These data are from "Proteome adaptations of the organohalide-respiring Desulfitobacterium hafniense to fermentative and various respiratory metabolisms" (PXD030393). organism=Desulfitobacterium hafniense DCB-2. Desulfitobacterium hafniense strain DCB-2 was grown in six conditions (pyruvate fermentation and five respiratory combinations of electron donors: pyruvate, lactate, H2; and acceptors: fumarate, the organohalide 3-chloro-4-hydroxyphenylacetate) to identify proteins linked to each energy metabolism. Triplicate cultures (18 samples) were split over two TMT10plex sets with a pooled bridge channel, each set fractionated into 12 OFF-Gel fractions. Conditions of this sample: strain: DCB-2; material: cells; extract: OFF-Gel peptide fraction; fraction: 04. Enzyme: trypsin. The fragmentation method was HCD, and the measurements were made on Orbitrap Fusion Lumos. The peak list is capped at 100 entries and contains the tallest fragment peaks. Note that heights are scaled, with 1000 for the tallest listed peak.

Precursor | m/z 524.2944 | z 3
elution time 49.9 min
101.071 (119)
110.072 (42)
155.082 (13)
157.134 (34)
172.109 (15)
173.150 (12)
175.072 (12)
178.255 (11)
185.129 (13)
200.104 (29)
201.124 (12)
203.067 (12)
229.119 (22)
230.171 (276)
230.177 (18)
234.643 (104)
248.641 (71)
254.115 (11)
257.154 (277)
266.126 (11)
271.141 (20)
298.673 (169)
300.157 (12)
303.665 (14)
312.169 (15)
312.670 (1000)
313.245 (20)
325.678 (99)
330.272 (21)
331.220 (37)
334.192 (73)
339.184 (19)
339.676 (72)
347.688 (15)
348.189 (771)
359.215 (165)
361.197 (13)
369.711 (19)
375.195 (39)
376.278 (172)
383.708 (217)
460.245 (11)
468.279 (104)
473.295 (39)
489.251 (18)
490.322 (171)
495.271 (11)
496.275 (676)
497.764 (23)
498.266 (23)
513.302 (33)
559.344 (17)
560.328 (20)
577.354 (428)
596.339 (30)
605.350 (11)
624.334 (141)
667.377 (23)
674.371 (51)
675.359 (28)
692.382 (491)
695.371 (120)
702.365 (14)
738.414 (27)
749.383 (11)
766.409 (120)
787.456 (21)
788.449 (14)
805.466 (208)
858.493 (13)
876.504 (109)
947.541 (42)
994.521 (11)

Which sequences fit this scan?
[TMT6plex]-EHQAALDSNK[TMT6plex], 99%

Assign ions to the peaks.
312.670  b3 2+
348.189  b4 2+
496.275  b2
692.382  y4
577.354  y3
230.171  cleaved tag
383.708  b5 2+
805.466  y5
376.278  y1
490.322  y2
359.215  b1
624.334  b3
695.371  b4
766.409  b5
101.071  Imm-Q
876.504  y6
468.279  a2
339.676  b4-NH3 2+
248.641  b2 2+
674.371  y4-H2O
110.072  Imm-H
947.541  y7
375.195  b5-NH3 2+
473.295  y2-NH3
331.220  a1
157.134  internal AL-CO
596.339  a3
200.104  internal QA
675.359  y4-NH3
738.414  a5
498.266  b7 2+ M+1
497.764  b7 2+
667.377  a4
229.119  internal LD
787.456  y5-H2O
560.328  y3-NH3
271.141  internal QAA
339.184  b4-H2O 2+
489.251  b7-NH3 2+
559.344  y3-H2O
172.109  internal QA-CO
303.665  b3-H2O 2+
185.129  internal AL
858.493  y6-H2O
201.124  internal LD-CO
300.157  internal ALD
203.067  internal DS
175.072  internal DS-CO
266.126  internal HQ
749.383  b5-NH3
994.521  b7

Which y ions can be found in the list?
y1, y2, y3, y4, y5, y6 and y7.

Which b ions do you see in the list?
b1, b2, b3, b4, b5 and b7.